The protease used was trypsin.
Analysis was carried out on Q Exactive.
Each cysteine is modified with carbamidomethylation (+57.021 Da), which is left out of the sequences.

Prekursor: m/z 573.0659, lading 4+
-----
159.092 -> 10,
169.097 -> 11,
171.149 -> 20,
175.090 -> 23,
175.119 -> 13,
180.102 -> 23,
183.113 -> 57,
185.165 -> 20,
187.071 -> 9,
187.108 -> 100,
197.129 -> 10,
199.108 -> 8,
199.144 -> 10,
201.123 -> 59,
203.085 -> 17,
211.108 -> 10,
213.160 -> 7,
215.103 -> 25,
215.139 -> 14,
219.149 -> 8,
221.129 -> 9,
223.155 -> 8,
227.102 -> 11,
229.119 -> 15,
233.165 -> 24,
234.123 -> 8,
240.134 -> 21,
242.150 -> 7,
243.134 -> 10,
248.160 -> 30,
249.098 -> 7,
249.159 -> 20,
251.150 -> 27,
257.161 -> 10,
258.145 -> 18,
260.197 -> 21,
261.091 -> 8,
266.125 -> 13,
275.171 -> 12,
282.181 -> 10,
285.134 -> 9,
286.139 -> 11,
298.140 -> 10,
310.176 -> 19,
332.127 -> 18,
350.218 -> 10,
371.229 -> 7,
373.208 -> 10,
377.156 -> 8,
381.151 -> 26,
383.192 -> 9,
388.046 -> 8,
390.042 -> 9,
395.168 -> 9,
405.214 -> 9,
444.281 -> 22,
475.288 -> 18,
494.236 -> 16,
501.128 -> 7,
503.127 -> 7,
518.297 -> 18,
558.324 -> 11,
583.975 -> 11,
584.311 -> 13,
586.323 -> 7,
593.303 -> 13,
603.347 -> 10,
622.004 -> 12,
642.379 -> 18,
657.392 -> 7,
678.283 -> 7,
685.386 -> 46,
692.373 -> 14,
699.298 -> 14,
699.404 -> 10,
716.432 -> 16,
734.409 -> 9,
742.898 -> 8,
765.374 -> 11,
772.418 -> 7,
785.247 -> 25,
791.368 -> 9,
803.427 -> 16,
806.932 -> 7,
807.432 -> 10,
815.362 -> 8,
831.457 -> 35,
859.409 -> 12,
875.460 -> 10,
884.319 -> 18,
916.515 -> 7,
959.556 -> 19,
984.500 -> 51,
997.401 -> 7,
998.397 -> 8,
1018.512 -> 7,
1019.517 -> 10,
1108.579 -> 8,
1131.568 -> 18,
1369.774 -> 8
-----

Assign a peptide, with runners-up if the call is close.
* EVVVIHQDPEALKDIQSLQK (high)

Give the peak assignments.
m/z 201.123: a2
m/z 685.386: y12²⁺
m/z 831.457: y7
m/z 381.151: internal HQD
m/z 959.556: y8
m/z 310.176: b3-H2O
m/z 475.288: y4
m/z 258.145: y2-NH3
m/z 716.432: y6
m/z 494.236: internal IHQD
m/z 229.119: b2
m/z 584.311: y15³⁺+i
m/z 275.171: y2
m/z 583.975: y15³⁺
m/z 298.140: internal PEA
m/z 699.404: y6-NH3
m/z 603.347: y5
m/z 807.432: y14²⁺+i
m/z 211.108: b2-H2O
m/z 257.161: y2-H2O
m/z 350.218: internal VIH
m/z 875.460: y15²⁺
m/z 1369.774: y12
m/z 742.898: y13²⁺
m/z 586.323: y5-NH3
m/z 371.229: y3-NH3
m/z 806.932: y14²⁺

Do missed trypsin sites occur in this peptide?
Yes; the enzyme missed 1, after K13.

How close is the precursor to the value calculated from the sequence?
From the calculated m/z, 573.0667, an error of -1.4 ppm follows.

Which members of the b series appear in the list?
b2.